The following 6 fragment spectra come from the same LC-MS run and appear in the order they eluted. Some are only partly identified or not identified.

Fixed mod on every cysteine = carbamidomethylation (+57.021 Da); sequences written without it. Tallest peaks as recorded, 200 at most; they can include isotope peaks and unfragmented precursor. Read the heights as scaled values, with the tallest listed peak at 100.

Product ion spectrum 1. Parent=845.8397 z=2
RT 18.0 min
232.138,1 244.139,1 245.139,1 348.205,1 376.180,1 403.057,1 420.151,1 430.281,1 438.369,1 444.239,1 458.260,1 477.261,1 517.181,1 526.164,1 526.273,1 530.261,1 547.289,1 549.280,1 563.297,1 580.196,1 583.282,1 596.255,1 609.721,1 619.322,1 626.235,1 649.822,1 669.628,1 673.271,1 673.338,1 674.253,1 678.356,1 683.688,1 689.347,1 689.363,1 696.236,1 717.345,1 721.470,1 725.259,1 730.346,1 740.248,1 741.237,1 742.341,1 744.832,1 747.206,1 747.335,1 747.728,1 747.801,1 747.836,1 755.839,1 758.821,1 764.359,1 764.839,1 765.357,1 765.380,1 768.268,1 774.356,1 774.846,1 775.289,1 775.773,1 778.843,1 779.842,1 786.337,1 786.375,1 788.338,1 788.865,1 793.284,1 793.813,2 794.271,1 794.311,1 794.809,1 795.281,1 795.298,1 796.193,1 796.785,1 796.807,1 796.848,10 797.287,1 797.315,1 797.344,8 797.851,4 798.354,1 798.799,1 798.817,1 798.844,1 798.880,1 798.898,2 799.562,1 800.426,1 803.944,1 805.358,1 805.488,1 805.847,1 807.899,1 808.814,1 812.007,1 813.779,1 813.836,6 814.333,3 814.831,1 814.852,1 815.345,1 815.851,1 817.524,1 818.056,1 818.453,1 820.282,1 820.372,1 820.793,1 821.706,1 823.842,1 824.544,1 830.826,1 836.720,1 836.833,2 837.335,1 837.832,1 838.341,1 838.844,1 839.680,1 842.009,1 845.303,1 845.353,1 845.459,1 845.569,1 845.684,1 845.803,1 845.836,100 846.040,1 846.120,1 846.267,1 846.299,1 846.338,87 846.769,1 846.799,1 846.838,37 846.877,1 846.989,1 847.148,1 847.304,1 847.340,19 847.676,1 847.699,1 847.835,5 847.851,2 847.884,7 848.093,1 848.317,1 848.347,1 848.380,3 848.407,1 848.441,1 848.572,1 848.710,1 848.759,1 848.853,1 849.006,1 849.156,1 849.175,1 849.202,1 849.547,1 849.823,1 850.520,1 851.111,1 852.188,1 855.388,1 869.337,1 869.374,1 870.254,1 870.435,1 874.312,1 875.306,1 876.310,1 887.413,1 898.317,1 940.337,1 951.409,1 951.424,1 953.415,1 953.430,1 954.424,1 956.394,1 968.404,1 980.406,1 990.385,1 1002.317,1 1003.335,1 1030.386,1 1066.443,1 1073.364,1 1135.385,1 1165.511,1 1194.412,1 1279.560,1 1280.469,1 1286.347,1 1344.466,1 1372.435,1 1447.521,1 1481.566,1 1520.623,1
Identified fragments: b2 244.14, b4 526.16, y5-NH3 530.26, y5 547.29, y7 689.36, b6 740.25, y8-H2O 786.38, y14-NH3++ 793.81, y14-NH3++ 13C 794.31, y14-NH3++ 13C2 794.81, precursor-H3PO4++ 796.85, precursor-H3PO4++ 13C 797.34, precursor-H3PO4++ 13C2 797.85, precursor-H3PO4++ 13C3 798.35, precursor-CH4SO++ 813.84, precursor-CH4SO++ 13C 814.33, precursor-CH4SO++ 13C2 814.83, precursor-H2O++ 836.83, precursor-H2O++ 13C 837.34, precursor-H2O++ 13C2 837.83, precursor-H2O++ 13C3 838.34, precursor++ 845.84, b7-NH3 870.25, y9-CH4SO 887.41, y9 951.41, b8 1002.32, y10 1066.44, b9 1073.36, y11 1165.51, b12-CH4SO 1280.47, b12 1344.47, y13 1447.52
Peptide: SRS[Phospho]DVDM[Oxidation]DAAAEATR
Assignment confidence: 75%
Other contenders: S[Phospho]RSDVDM[Oxidation]DAAAEATR, 10%
From protein: Rho guanine nucleotide exchange factor 11 (ARHGEF11, O15085)

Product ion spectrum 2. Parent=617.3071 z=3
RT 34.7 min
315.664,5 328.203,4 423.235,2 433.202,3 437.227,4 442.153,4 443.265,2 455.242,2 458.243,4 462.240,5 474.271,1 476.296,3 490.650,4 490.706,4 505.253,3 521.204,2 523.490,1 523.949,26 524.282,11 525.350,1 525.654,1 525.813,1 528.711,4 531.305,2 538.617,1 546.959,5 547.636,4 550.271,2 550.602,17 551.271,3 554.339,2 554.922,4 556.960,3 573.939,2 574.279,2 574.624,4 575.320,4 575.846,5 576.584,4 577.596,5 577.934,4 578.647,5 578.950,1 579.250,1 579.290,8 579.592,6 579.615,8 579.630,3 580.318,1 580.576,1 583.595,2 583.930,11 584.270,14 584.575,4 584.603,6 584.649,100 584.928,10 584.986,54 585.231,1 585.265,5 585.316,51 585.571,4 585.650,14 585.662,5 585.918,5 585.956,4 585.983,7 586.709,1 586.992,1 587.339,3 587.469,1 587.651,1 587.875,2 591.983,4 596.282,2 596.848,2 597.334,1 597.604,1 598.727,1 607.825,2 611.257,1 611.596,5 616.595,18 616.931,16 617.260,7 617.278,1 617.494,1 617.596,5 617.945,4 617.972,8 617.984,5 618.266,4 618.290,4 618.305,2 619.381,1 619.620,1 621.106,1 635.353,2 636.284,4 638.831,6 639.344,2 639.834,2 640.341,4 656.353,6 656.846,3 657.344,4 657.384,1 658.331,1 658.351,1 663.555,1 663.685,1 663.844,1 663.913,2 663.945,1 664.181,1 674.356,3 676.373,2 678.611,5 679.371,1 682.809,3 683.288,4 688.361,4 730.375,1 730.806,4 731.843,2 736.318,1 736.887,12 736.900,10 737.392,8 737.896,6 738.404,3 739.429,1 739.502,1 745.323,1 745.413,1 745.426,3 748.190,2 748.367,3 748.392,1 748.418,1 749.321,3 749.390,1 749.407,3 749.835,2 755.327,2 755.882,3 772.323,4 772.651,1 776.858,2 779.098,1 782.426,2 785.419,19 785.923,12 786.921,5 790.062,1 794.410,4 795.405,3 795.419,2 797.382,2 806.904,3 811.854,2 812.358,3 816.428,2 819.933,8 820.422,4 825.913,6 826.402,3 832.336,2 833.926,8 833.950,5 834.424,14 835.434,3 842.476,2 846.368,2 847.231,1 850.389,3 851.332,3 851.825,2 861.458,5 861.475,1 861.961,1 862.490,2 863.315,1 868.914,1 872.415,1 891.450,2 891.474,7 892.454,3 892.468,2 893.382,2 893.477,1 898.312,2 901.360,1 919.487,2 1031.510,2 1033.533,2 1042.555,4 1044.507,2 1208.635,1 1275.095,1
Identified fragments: y8-H2O++ 437.23, y16+++ 523.95, y16+++ 13C 524.28, y17+++ 579.62, precursor-H3PO4+++ 584.65, precursor-H3PO4+++ 13C 584.99, precursor-H3PO4+++ 13C2 585.32, precursor-H3PO4+++ 13C3 585.65, y13++ 638.83, y6-H2O 639.34, y6-NH3 640.34, y6 657.34, y6 13C 658.35, y14-H2O++ 679.37, y14++ 688.36, y15++ 736.90, b9-H3PO4 748.39, y16++ 785.42, y16++ 13C 785.92, y7 794.41, y7 13C 795.42, y17-H3PO4++ 819.93, b9 846.37, b10-H3PO4 861.48, y17++ 868.91, y8 891.47
Peptide: LS[Phospho]PPVASGGIPHQSPPTK
Assignment confidence: 90%
PTMs: phosphorylation on S2
Monoisotopic mass: 1848.9135 Da
Intensity explained: 39%
From protein: Msx2-interacting protein (SPEN, Q96T58)
Order not shown by the fragments: A6-G9, Q13-K18

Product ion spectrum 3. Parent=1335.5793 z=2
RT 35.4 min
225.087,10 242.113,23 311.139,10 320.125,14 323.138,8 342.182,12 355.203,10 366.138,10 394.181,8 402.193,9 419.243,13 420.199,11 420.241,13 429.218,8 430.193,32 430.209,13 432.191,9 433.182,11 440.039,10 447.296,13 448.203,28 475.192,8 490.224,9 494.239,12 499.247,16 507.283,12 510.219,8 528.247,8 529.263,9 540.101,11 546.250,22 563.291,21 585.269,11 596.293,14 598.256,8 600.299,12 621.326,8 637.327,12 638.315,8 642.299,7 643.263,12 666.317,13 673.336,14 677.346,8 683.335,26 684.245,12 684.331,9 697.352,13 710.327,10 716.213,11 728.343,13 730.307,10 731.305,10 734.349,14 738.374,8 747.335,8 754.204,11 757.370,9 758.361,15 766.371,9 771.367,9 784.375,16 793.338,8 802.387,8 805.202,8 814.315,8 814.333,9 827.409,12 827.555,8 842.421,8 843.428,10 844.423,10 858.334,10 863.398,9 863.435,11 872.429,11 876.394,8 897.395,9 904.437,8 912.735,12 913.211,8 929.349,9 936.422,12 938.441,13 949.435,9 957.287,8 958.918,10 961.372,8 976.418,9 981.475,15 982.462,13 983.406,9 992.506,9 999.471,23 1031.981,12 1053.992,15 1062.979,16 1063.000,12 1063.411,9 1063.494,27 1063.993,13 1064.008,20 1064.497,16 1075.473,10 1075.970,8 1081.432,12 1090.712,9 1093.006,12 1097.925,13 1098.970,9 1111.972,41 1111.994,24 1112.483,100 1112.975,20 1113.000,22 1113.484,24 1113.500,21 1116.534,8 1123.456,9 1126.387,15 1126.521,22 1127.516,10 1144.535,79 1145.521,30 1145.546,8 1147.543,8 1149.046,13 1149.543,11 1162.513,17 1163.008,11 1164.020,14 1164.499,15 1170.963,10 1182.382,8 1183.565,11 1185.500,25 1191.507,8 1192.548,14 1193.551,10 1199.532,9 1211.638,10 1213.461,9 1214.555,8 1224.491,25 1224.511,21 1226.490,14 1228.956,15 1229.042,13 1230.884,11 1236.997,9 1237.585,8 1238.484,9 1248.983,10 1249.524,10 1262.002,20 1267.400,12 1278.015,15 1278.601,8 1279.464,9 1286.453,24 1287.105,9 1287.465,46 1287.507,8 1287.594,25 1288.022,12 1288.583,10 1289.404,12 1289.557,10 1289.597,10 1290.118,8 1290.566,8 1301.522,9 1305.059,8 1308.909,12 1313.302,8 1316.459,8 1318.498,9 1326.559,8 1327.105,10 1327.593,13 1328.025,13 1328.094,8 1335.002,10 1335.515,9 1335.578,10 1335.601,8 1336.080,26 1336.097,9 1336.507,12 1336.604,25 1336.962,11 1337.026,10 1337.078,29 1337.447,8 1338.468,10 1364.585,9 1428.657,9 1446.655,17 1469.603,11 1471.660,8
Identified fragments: SGP internal 242.11, y3 419.24, b5-H2O 430.19, b5 448.20, PGVTSG internal 499.25, y5 563.29, y7 677.35, b8-H2O 683.34, y8 734.35, b9-H2O 784.38, b9 802.39, y17++ 814.33, y9 863.40, y21-H3PO4++ 936.42, y21-H2O++ 976.42, y24-H3PO4++ 1063.00, y24-H3PO4++ 13C 1063.49, y24-H3PO4++ 13C2 1063.99, y24-H3PO4++ 13C3 1064.50, y24++ 1111.99, y12-H2O 1126.52, y12-H2O 13C 1127.52, y12 1144.54, y12 13C 1145.55, y26-H3PO4++ 1149.05, y26-H3PO4++ 13C 1149.54, y25++ 1162.51, y25++ 13C 1163.01, b14-H2O 1183.57, precursor-H2O++ 1326.56, precursor++ 1335.58, precursor++ 13C 1336.08, b17-H3PO4 1428.66, y15 1469.60
Peptide: SSTATPGVTSGPSASGT[Phospho]PPSEGGGGSFPR
Assignment confidence: 50%
Other contenders: SSTATPGVTSGPSASGTPPS[Phospho]EGGGGSFPR, 20%; SSTATPGVTSGPSAS[Phospho]GTPPSEGGGGSFPR, 10%
From protein: Ral guanine nucleotide dissociation stimulator-like 2 (RGL2, O15211)

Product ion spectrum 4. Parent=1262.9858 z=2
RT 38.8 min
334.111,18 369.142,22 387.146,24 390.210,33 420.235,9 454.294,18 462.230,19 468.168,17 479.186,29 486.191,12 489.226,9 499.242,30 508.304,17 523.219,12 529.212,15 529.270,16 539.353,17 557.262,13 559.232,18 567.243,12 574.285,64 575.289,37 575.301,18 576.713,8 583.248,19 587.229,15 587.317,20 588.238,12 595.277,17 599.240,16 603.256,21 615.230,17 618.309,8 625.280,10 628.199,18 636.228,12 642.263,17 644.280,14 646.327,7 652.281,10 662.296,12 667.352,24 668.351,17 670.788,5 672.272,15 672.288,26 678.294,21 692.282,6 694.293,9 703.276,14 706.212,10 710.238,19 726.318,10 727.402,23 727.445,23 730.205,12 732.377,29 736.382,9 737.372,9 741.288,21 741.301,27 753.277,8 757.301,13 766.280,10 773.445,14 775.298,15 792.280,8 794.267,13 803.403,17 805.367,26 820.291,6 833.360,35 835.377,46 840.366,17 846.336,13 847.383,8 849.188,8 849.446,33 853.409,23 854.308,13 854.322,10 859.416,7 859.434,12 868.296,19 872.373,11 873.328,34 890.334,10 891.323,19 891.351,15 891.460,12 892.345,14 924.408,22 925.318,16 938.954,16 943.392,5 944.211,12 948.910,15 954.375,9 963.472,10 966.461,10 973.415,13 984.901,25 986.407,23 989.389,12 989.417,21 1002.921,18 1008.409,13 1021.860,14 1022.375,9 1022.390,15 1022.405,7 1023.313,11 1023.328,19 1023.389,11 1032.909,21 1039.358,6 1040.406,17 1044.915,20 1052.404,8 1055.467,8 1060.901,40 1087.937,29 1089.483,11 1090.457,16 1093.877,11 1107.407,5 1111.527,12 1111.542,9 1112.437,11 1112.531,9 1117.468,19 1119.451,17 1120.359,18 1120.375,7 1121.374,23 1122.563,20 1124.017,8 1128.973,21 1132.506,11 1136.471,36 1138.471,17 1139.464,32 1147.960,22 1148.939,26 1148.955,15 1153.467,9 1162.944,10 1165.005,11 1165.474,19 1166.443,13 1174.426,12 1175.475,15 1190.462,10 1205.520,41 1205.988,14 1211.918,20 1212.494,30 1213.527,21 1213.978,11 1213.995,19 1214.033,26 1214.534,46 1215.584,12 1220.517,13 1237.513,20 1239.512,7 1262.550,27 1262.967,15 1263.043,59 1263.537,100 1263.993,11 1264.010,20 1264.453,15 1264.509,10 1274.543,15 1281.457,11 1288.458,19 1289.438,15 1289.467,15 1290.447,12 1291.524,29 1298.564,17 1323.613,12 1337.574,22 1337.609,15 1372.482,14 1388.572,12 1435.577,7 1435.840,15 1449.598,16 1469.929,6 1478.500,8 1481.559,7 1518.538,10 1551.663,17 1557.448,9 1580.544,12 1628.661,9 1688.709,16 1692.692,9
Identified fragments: b4-H2O 387.15, y3 390.21, y5-NH3 557.26, b6 559.23, y5 574.29, y5 13C 575.29, y11-NH3++ 636.23, b7-H2O 642.26, y6 741.29, b8-H2O 757.30, b8 775.30, b9 890.33, y8-H3PO4 925.32, b10 989.42, y9-H3PO4 1022.39, y8 1023.33, y19-NH3++ 1052.40, y19++ 1060.90, y9 1120.36, b11 1136.47, y21++ 1147.96, y11-H3PO4 1190.46, precursor-H3PO4++ 1214.00, b12 1237.51, y11 1288.46, y11 13C 1289.47, y12-H3PO4 1291.52, y12-NH3 1372.48, y13-H2O 1518.54
Peptide: ETSSPGTDDVFTPAPS[Phospho]DS[Phospho]PSSQR
Assignment confidence: 95%
PTMs: phosphorylation on S16 and phosphorylation on S18
Monoisotopic mass: 2523.9680 Da
Intensity explained: 18%
From protein: Sodium/hydrogen exchanger 1 (SLC9A1, P19634)
Order not shown by the fragments: E1-T2, P5-G6, T7-D8, P13-A14, S16-D17, P19-S20, S21-R23

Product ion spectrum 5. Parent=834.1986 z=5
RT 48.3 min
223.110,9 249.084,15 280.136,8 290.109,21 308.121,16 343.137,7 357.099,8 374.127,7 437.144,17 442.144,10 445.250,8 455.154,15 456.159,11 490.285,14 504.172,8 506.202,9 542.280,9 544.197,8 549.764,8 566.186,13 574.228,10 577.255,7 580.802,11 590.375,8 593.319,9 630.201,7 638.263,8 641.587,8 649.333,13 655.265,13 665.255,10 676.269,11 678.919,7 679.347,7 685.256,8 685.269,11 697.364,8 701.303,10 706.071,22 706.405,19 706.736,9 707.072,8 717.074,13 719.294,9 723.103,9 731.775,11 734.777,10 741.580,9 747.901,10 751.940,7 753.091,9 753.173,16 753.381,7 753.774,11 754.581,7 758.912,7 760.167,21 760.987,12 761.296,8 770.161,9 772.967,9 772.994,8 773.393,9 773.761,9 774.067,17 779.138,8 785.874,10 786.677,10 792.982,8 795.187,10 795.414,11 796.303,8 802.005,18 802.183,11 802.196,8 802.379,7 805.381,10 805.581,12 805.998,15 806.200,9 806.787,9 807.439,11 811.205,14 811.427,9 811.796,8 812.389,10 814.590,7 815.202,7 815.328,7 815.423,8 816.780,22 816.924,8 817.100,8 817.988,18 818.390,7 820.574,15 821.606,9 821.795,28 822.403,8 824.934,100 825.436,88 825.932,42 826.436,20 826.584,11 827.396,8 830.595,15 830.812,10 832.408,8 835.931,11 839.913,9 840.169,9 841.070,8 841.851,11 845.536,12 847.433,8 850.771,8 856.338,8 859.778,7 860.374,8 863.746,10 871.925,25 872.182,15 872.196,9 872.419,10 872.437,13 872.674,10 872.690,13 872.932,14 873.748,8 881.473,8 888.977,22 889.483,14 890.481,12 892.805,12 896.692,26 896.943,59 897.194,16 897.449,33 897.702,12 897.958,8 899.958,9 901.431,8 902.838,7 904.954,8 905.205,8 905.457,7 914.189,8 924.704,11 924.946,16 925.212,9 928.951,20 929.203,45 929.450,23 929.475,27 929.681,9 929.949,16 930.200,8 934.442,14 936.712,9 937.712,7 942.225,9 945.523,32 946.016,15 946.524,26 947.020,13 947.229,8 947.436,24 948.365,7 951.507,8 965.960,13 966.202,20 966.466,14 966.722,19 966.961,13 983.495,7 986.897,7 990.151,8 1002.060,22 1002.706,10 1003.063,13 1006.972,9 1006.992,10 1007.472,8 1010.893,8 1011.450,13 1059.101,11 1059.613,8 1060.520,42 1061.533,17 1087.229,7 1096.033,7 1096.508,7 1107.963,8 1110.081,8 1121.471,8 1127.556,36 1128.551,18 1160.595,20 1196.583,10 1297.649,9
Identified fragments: b3-H2O 290.11, b3 308.12, b4-H2O 437.14, b4 455.15, b5-H2O 566.19, b6-H2O 665.26, y19+++ 706.07, y19+++ 13C 706.41, y19+++ 13C2 706.74, y19+++ 13C3 707.07, y13++ 747.90, b13++ 796.30, y34^5 805.38, y34^5 13C 805.58, precursor-H3PO4^5 814.59, y15++ 824.93, y15++ 13C 825.44, y15++ 13C2 825.93, y15++ 13C3 826.44, precursor-H2O^5 830.60, y7 832.41, y16++ 888.98, y16++ 13C 889.48, b15-NH3++ 902.84, y17++ 945.52, y17++ 13C 946.02, y17++ 13C2 946.52, y17++ 13C3 947.02, y8 947.44, y18++ 1002.06, y9 1060.52
Peptide: GSYM[Oxidation]EVEDNRS[Phospho]QVETDDLILKPGVVHVIDVDRGEEK
Assignment confidence: 45%
Other contenders: GS[Phospho]YM[Oxidation]EVEDNRSQVETDDLILKPGVVHVIDVDRGEEK, 25%; GSYM[Oxidation]EVEDNRSQVET[Phospho]DDLILKPGVVHVIDVDRGEEK, 20%
From protein: Aquaporin-4 (AQP4, P55087)

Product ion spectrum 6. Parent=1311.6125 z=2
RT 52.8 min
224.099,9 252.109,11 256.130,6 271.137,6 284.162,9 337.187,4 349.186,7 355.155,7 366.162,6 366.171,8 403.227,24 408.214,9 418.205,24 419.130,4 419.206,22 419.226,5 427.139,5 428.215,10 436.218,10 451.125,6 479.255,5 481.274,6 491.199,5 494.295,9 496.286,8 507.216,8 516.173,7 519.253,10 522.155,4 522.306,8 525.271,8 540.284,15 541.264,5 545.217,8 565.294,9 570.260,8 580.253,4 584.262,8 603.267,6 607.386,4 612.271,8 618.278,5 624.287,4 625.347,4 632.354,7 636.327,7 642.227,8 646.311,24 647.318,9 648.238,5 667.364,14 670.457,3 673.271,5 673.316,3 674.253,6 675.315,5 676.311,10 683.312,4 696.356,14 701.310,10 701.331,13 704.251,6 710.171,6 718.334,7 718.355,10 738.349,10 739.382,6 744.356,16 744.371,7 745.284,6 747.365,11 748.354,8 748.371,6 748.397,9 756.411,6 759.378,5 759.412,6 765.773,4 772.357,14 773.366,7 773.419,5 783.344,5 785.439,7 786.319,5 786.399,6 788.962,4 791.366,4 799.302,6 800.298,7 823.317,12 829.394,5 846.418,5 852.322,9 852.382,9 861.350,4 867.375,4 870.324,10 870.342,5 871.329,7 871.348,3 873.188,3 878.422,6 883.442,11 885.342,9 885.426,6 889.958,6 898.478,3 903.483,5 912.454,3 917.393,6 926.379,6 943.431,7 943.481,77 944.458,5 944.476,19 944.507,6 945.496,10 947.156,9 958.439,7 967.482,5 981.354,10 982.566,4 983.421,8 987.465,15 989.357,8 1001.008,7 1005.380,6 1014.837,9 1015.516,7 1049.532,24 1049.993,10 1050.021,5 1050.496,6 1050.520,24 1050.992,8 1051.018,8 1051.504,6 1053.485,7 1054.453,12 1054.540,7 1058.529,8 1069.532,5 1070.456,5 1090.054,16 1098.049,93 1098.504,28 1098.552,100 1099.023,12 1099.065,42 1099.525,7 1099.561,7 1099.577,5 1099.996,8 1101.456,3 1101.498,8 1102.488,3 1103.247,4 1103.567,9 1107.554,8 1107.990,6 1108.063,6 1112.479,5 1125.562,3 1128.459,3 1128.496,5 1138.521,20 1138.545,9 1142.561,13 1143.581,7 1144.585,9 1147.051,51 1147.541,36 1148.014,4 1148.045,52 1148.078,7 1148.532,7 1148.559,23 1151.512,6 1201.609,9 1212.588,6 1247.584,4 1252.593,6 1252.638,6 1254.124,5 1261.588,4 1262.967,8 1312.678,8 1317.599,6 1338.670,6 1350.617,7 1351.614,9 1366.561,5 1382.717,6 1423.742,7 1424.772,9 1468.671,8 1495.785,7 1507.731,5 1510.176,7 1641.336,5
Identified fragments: AGAA internal 271.14, PPPG internal 349.19, y3 403.23, PPGS[Phospho] internal 419.13, PLAGAA internal 481.27, PGEAPL internal 565.29, y5 646.31, y5 13C 647.32, y15-NH3++ 739.38, b8-H3PO4 747.37, b8-H3PO4 13C 748.37, y6 759.41, y7-NH3 829.39, y7 846.42, y8 943.48, y8 13C 944.48, y21-H3PO4++ 1001.01, y22-H3PO4++ 1049.53, y21++ 1049.99, y21++ 13C 1050.50, y21++ 13C2 1050.99, y23-H3PO4++ 1098.05, y22++ 1098.50, y23-H3PO4++ 13C 1098.55, b12-H3PO4 1101.50, y11-NH3 1125.56, b11 1128.46, y23-NH3++ 1138.55, y11 1142.56, y23++ 1147.05, y14 1423.74
Peptide: SLEPPPGS[Phospho]PGEAPLAGAAPSLQDEVR
Assignment confidence: 90%
PTMs: phosphorylation on S8
Monoisotopic mass: 2621.2374 Da
Intensity explained: 30%
From protein: Coiled-coil domain-containing protein 88B (CCDC88B, A6NC98)
Order not shown by the fragments: S1-E3, P6-E11, P13-A15, G16-A18, Q22-D23, E24-R26

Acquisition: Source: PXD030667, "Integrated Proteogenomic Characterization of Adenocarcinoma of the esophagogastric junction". The material is from Homo sapiens. Proteins were cut into peptides with trypsin. Data acquired on autoflex.